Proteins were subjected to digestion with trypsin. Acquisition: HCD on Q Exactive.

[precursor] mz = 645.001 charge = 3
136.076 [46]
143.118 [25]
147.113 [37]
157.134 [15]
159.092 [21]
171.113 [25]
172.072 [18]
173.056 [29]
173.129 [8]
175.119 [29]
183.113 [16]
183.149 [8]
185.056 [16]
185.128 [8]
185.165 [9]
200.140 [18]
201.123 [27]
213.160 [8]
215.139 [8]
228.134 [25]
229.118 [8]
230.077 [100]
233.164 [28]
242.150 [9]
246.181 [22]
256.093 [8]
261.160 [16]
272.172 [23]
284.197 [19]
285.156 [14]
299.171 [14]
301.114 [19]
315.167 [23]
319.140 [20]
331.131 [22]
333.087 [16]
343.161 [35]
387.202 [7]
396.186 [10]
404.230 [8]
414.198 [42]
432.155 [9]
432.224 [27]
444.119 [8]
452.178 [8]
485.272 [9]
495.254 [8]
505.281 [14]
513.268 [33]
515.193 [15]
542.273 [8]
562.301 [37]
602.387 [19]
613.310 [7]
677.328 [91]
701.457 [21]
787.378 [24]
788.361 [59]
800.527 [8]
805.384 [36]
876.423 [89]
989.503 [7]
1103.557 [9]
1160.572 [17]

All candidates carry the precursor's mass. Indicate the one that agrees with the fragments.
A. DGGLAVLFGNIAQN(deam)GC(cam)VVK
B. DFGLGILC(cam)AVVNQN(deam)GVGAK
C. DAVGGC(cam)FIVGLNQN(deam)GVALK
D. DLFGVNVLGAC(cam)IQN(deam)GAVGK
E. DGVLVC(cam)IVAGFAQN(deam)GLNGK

Option A. Per candidate, the matched b and y ions number 17 for A, 2 for B, 2 for C, 2 for D and 2 for E.

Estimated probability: 99%
Ions assigned:
y1	147.113
y2	246.181
y3²⁺	173.129
y4	505.281
y5	562.301
y6	677.328
y7	805.384
y8	876.423
y9	989.503
y9²⁺	495.254
y10	1103.557
y11	1160.572
b2	173.056
b3	230.077
b4	343.161
b5	414.198
b6	513.268
y7-NH3	788.361
b5-H2O	396.186
a4	315.167
a6	485.272
internal GL-CO	143.118
internal LA-CO	157.134
internal GL	171.113
internal GN	172.072
internal LA	185.128
internal VL-CO	185.165
internal NI-CO	200.140
internal VL	213.160
internal NI	228.134
internal LF-CO	233.164
internal GLA	242.150
internal LF	261.160
internal LAV	284.197
internal GNI	285.156
internal NIA	299.171
internal QN(deam)G	301.114
internal FGN	319.140
internal N(deam)GC(cam)	333.087
internal N(deam)GC(cam)V	432.155
internal LFGN	432.224